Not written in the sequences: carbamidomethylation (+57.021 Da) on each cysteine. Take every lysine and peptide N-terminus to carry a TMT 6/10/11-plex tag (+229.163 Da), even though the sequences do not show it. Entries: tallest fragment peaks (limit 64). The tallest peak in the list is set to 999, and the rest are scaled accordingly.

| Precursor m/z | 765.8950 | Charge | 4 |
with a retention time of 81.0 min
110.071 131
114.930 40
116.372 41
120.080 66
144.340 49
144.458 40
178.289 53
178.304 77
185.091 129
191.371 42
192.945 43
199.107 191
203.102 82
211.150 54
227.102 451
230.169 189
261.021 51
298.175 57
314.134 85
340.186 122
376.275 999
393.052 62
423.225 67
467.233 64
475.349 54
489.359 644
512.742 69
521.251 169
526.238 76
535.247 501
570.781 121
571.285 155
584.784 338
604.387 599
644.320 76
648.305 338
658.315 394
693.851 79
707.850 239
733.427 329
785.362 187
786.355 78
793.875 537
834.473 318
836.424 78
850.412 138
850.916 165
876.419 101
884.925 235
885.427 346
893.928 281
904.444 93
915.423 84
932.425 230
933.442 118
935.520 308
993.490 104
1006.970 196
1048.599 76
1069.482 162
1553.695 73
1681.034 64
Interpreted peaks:
ion	m/z
immonium H	110.071
immonium F	120.080
internal SP	185.091
internal PE-CO	199.107
internal TT	203.102
internal PE	227.102
cleaved tag	230.169
internal LSP	298.175
internal SPE	314.134
internal PEI	340.186
y1	376.275
y2	489.359
b7-H2O++	526.238
b7++	535.247
b8++	584.784
y3	604.387
b4	648.305
b9++	658.315
b10++	707.850
y4	733.427
b5	785.362
b12++	793.875
y5	834.473
b13++	850.412
b13++ iso1	850.916
b14-H2O++	884.925
b14-NH3++	885.427
b14++	893.928
b6	932.425
b15-H2O++	933.442
y6	935.520
b16++	1006.970
y7	1048.599
b7	1069.482
Best hit: DTSN[+0.9840]HFHVFVGDLSPEITTEDIK, good, 95%
Monoisotopic mass: 3059.5493 Da; Precursor error: +0.5 ppm; Residues the ladder does not order: D1-N4, G11-D12, P15-E16

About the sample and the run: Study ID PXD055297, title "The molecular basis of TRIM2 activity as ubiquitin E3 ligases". Species listed for the study: Homo sapiens and Mus musculus. Experimental condition: method: TMT isobaric labelling, high pH reversed-phase fractionation, nanoLC-MS/MS DDA; fraction: fraction 10. The proteins underwent trypsin digestion. The experiment used HCD for fragmentation.